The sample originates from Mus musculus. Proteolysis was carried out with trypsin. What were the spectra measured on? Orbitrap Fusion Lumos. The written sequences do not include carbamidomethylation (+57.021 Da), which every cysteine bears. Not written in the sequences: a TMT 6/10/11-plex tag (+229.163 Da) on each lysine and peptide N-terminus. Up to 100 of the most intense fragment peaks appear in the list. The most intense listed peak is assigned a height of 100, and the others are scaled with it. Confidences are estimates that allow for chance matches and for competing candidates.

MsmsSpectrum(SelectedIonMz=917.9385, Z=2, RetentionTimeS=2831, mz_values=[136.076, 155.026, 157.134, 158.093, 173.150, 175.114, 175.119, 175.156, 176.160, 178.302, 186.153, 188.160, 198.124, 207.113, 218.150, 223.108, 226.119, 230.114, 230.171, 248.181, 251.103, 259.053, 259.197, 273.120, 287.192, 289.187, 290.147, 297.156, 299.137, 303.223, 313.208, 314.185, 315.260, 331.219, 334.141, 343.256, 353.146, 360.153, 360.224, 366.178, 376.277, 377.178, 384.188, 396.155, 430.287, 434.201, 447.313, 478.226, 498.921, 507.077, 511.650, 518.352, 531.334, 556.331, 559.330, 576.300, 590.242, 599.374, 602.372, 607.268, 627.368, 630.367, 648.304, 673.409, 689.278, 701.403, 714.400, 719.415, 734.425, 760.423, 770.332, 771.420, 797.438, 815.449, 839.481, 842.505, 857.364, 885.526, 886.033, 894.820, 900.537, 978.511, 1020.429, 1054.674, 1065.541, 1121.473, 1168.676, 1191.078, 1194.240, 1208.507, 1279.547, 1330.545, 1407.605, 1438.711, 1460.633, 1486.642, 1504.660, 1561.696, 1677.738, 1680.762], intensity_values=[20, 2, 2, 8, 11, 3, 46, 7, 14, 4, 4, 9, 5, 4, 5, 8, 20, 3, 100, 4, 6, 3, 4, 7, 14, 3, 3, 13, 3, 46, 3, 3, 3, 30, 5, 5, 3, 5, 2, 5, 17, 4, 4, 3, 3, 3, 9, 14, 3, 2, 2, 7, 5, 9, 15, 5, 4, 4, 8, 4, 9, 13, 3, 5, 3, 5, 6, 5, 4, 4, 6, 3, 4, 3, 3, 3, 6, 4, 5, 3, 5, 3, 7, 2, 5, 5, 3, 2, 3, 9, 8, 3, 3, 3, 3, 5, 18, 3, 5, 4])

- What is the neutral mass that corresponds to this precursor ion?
  Evaluating 2 × (m/z − 1.00728) gives 1833.862 Da.

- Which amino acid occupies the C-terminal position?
  Arginine [R].

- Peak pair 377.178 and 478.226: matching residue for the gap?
  A difference of 101.048 is observed; it matches threonine (T), residue mass 101.048.

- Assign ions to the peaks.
  175.119 (y1), 290.147 (y2), 377.178 (y3), 478.226 (y4), 607.268 (y5), 770.332 (y6), 857.364 (y7), 1020.429 (y8), 1121.473 (y9), 1208.507 (y10), 1279.547 (y11), 1407.605 (y12), 1504.660 (y13), 331.219 (b1), 556.331 (b3), 627.368 (b4), 714.400 (b5), 815.449 (b6), 978.511 (b7), 1065.541 (b8), 158.093 (y1-NH3), 273.120 (y2-NH3), 360.153 (y3-NH3), 590.242 (y5-NH3), 1486.642 (y13-H2O), 797.438 (b6-H2O), 303.223 (a1), 599.374 (a4), 297.156 (int(PQA)), 384.188 (int(PQAS)), 648.304 (int(PQASTY)), 136.076 (immonium Y), 230.171 (intact tag)

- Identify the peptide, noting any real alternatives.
  TPQASTYSYETSDR, very high

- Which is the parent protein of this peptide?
  Microtubule-associated protein 1B (Map1b, P14873), residues 2047 to 2060.